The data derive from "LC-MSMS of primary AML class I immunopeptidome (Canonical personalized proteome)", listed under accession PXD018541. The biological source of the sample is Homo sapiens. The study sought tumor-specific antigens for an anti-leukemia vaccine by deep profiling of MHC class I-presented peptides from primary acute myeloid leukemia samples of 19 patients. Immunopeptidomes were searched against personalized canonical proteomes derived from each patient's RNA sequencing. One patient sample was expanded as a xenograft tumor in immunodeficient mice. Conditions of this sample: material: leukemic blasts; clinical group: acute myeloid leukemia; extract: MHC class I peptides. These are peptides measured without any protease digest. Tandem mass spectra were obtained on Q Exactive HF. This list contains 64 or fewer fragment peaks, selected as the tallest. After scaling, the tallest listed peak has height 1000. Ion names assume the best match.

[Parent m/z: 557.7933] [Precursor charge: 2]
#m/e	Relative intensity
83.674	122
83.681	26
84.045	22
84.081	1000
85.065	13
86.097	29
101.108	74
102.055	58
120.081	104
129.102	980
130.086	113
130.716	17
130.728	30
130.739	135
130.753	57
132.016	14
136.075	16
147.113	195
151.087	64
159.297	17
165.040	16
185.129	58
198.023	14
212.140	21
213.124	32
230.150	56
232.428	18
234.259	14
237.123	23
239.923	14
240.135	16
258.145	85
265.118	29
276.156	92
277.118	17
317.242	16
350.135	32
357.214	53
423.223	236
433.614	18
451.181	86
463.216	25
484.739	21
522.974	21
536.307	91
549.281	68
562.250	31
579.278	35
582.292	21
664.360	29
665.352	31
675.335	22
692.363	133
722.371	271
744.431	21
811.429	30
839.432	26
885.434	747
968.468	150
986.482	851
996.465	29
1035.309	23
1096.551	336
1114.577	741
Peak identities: {"147.11": "y1 +K", "276.16": "y2 +E", "423.22": "y3 +F", "536.31": "y4 +I", "665.35": "y5 +E", "722.37": "y6 +G", "885.43": "y7 +Y", "986.48": "y8 +T", "230.15": "b2 +KT", "579.28": "b5 +YGE", "692.36": "b6 +I", "839.43": "b7 +F", "968.47": "b8 +E", "484.74": "b8 2+", "129.10": "y1-H2O", "130.09": "y1-NH3", "258.15": "y2-H2O", "212.14": "b2-H2O", "213.12": "b2-NH3", "562.25": "b5-NH3", "675.34": "b6-NH3", "101.11": "a1", "811.43": "a7", "549.28": "p-NH3 2+", "1114.58": "p", "237.12": "int(TY-CO)", "265.12": "int(TY)", "277.12": "int(FE)", "350.14": "int(YGE)", "451.18": "int(TYGE)", "463.22": "int(YGEI)", "84.05": "imm. E-H2O", "84.08": "imm. K-NH3", "86.10": "imm. L/I", "102.06": "imm. E", "120.08": "imm. F", "136.08": "imm. Y"}
Candidate peptides:
1. KTYGEIFEK	99%
Calculated monoisotopic mass: 1113.5706 Da | Intensity explained: 84% | Bonds covered: 8 of 8 | Stretches of unproven order: none